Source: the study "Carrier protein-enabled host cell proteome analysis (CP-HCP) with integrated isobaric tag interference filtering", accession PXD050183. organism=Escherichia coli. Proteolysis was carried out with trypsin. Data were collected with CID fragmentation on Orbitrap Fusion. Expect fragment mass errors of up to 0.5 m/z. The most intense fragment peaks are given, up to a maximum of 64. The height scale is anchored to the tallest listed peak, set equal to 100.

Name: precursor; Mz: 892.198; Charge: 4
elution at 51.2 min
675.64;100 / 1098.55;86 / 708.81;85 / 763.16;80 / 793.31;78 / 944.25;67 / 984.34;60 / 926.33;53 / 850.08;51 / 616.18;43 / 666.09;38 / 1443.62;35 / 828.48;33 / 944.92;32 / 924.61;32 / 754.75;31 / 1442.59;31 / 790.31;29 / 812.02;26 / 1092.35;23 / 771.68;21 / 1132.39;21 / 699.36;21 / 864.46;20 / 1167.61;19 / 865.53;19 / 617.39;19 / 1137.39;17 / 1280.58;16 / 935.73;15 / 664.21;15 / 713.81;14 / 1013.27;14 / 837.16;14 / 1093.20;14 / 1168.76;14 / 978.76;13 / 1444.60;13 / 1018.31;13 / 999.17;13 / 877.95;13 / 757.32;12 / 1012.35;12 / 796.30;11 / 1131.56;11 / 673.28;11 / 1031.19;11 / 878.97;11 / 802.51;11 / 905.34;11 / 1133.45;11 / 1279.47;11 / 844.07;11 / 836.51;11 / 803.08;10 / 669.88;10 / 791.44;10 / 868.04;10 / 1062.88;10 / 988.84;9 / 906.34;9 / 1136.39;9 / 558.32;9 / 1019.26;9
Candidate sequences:
1. (+229.16)-ATVDK(+229.16)PC(+57.02)PVNMTNHVYFN(+0.98)LDGEQSDVR - 0.50
2. (+229.16)-ATVDK(+229.16)PC(+57.02)PVNMTNHVYFNLDGEQSDVR picked at isotope +1 - 0.15
3. (+229.16)-ATVDK(+229.16)PC(+57.02)PVNMTN(+0.98)HVYFNLDGEQSDVR - 0.15
4. (+229.16)-ATVDK(+229.16)PC(+57.02)PVN(+0.98)MTNHVYFNLDGEQSDVR - 0.05
From protein: Aldose 1-epimerase (galM, P0A9C3)
Position in protein: 162-188
Precursor neutral mass: 3564.763 Da
Peak annotations, taking the likeliest candidate:
675.64;100 b_14³⁺ / 1098.55;86 b_25³⁺ / 708.81;85 ? / 763.16;80 ? / 793.31;78 ? / 944.25;67 b_13²⁺ / 984.34;60 y_23³⁺ / 926.33;53 b_20³⁺ / 850.08;51 b_18³⁺ / 616.18;43 b_4 or b_7²⁺ / 666.09;38 ? / 1443.62;35 y_12 / 828.48;33 ? / 944.92;32 ? / 924.61;32 ? / 754.75;31 ? / 1442.59;31 ? / 790.31;29 y_7 / 812.02;26 ? / 1092.35;23 ? / 771.68;21 ? / 1132.39;21 ? / 699.36;21 ? / 864.46;20 ? / 1167.61;19 ? / 865.53;19 ? / 617.39;19 ? / 1137.39;17 ? / 1280.58;16 y_11 / 935.73;15 ? / 664.21;15 ? / 713.81;14 ? / 1013.27;14 ? / 837.16;14 ? / 1093.20;14 ? / 1168.76;14 ? / 978.76;13 ? / 1444.60;13 y_12 isotope / 1018.31;13 y_9 / 999.17;13 ? / 877.95;13 ? / 757.32;12 ? / 1012.35;12 b_14²⁺ / 796.30;11 ? / 1131.56;11 ? / 673.28;11 ? / 1031.19;11 ? / 878.97;11 ? / 802.51;11 ? / 905.34;11 y_8 / 1133.45;11 ? / 1279.47;11 ? / 844.07;11 ? / 836.51;11 b_11²⁺ / 803.08;10 ? / 669.88;10 ? / 791.44;10 y_7 isotope / 868.04;10 ? / 1062.88;10 ? / 988.84;9 ? / 906.34;9 ? / 1136.39;9 ? / 558.32;9 ? / 1019.26;9 y_9 isotope